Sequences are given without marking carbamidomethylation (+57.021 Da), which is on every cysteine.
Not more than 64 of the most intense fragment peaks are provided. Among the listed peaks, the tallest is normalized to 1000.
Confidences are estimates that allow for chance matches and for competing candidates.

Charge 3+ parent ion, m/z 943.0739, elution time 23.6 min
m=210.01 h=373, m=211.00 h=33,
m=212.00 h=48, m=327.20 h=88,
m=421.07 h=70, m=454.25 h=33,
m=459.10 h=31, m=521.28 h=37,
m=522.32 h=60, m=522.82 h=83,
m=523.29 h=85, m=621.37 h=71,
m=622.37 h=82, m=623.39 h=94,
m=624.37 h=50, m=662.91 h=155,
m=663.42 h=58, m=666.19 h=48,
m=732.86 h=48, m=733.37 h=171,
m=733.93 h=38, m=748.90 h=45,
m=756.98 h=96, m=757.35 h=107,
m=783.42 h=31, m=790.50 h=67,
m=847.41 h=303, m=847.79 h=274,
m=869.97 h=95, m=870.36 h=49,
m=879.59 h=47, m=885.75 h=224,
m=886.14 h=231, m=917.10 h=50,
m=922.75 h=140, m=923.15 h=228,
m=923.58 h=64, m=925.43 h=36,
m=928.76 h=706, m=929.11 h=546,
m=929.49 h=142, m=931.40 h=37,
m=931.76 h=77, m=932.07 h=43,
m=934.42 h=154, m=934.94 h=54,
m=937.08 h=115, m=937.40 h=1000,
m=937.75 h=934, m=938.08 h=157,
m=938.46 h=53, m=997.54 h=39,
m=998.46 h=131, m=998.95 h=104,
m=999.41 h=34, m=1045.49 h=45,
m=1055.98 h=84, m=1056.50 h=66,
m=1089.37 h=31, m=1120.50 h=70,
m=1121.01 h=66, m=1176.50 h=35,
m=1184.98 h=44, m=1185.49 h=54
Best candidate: unassigned
Neutral mass: 2826.200 Da

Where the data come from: Sample source (organism): Homo sapiens. The digesting enzyme was trypsin. Precursors were fragmented using HCD; instrument: Orbitrap Fusion Lumos. Fragment m/z values are accurate only to about 0.5.